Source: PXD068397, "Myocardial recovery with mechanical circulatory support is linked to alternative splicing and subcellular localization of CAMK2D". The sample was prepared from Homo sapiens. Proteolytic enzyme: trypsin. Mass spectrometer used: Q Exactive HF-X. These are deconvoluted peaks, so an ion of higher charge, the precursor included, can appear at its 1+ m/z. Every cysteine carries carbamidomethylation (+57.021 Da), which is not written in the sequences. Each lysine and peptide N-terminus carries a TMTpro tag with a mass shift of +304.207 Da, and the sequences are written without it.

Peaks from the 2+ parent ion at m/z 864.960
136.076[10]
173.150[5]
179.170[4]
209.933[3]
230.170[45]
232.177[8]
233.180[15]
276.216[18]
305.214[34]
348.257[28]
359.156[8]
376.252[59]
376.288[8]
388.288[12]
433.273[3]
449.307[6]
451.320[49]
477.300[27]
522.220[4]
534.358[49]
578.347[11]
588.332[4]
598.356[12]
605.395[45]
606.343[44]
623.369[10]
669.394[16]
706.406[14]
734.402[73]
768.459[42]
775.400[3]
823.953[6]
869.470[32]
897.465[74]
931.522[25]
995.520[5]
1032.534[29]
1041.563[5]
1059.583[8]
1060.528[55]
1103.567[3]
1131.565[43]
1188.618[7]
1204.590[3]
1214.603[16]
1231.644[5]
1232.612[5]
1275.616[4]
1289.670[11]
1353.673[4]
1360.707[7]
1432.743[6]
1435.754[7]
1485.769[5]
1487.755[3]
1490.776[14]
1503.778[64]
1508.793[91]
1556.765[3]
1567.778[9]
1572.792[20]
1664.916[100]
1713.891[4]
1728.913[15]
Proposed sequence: ATEQYYAM[Oxidation]K
Estimated probability: 0.99
Chemical formula: C65[13C]14H123N13[15N]4O23S
Calculated mass: 1727.9050 Da
Intensity explained: 64%
Bonds covered: 8 of 8
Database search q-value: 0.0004
Protein: cAMP-dependent protein kinase catalytic subunit beta (PRKACB, P22694)
Protein positions: 65-73
Organism: Homo sapiens
Order taken from the database: none
Peaks accounted for: 451.32 y(1)+, 598.36 y(2)+, 669.39 y(3)+, 995.52 y(5)+, 1353.67 y(8)+, 376.25 b(1)+, 477.30 b(2)+, 606.34 b(3)+, 734.40 b(4)+, 897.47 b(5)+, 1060.53 b(6)+, 1131.57 b(7)+, 534.36 y(2)-CH4SO+, 605.40 y(3)-CH4SO+, 768.46 y(4)-CH4SO+, 931.52 y(5)-CH4SO+, 1059.58 y(6)-CH4SO+, 1188.62 y(7)-CH4SO+, 1289.67 y(8)-CH4SO+, 588.33 b(3)-H2O+, 1214.60 b(8)-CH4SO+, 348.26 a(1)+, 449.31 a(2)+, 578.35 a(3)+, 706.41 a(4)+, 869.47 a(5)+, 1032.53 a(6)+, 1103.57 a(7)+, 1728.91 prec+, 359.16 internal-TEQ, 522.22 internal-TEQY, 136.08 immonium Y, 305.21 cleaved tag